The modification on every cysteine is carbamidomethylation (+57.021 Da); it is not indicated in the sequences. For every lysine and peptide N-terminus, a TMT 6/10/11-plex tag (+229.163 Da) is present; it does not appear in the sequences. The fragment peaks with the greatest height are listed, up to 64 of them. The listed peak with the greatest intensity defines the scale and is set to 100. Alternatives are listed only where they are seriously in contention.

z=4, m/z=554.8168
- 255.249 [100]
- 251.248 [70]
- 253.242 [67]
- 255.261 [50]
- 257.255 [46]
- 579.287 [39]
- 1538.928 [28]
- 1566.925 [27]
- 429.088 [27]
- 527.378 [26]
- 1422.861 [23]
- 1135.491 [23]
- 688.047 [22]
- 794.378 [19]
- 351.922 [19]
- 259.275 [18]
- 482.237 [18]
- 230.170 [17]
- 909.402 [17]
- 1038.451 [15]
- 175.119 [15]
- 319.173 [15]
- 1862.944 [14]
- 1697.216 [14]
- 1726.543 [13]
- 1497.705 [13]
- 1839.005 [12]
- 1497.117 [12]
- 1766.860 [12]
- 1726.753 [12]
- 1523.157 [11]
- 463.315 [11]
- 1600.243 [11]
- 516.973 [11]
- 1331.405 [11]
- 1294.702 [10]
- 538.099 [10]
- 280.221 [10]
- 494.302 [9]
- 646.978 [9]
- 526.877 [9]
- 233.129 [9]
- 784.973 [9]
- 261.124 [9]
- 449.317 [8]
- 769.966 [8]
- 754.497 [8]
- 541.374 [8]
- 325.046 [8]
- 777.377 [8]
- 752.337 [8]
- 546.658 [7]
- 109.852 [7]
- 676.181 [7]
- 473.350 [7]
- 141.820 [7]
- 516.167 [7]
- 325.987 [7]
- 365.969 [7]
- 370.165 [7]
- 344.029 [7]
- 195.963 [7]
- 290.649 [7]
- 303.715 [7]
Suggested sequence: KKHPEDGSAPYGSR (0.99)
Formula: C89[13C]12H161N24[15N]3O28
Monoisotopic mass: 2215.2318 Da
Error: +2.8 ppm
Explained intensity: 25%
Backbone bonds with an ion: 9 of 13
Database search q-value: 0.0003
Residues the ladder does not order: K1-H3, G7-S8, G12-S13
Fragment matches:
- 255.249 [100] = ?
- 251.248 [70] = ?
- 253.242 [67] = ?
- 255.261 [50] = ?
- 257.255 [46] = ?
- 579.287 [39] = y5
- 1538.928 [28] = a8
- 1566.925 [27] = b8
- 429.088 [27] = ?
- 527.378 [26] = ?
- 1422.861 [23] = b6
- 1135.491 [23] = y11
- 688.047 [22] = ?
- 794.378 [19] = y8
- 351.922 [19] = ?
- 259.275 [18] = ?
- 482.237 [18] = y4
- 230.170 [17] = intact tag
- 909.402 [17] = y9
- 1038.451 [15] = y10
- 175.119 [15] = y1
- 319.173 [15] = y3
- 1862.944 [14] = ?
- 1697.216 [14] = ?
- 1726.543 [13] = ?
- 1497.705 [13] = ?
- 1839.005 [12] = ?
- 1497.117 [12] = ?
- 1766.860 [12] = ?
- 1726.753 [12] = ?
- 1523.157 [11] = ?
- 463.315 [11] = ?
- 1600.243 [11] = ?
- 516.973 [11] = ?
- 1331.405 [11] = ?
- 1294.702 [10] = ?
- 538.099 [10] = ?
- 280.221 [10] = ?
- 494.302 [9] = ?
- 646.978 [9] = ?
- 526.877 [9] = ?
- 233.129 [9] = ?
- 784.973 [9] = ?
- 261.124 [9] = ?
- 449.317 [8] = ?
- 769.966 [8] = ?
- 754.497 [8] = ?
- 541.374 [8] = b3²⁺
- 325.046 [8] = ?
- 777.377 [8] = ?
- 752.337 [8] = ?
- 546.658 [7] = b9³⁺
- 109.852 [7] = ?
- 676.181 [7] = ?
- 473.350 [7] = ?
- 141.820 [7] = ?
- 516.167 [7] = ?
- 325.987 [7] = ?
- 365.969 [7] = ?
- 370.165 [7] = ?
- 344.029 [7] = ?
- 195.963 [7] = ?
- 290.649 [7] = ?
- 303.715 [7] = ?

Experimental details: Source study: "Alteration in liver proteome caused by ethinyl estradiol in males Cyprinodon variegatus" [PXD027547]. organism=Cyprinodon variegatus. Sample conditions: run type: fraction series; material: liver; sex: male; TMT mix: 5 ethinyl estradiol 100 ng/L pools and 5 solvent control (DMSO) pools; time: 7 days exposure. Digestion: trypsin. Instrument = LTQ Orbitrap Elite.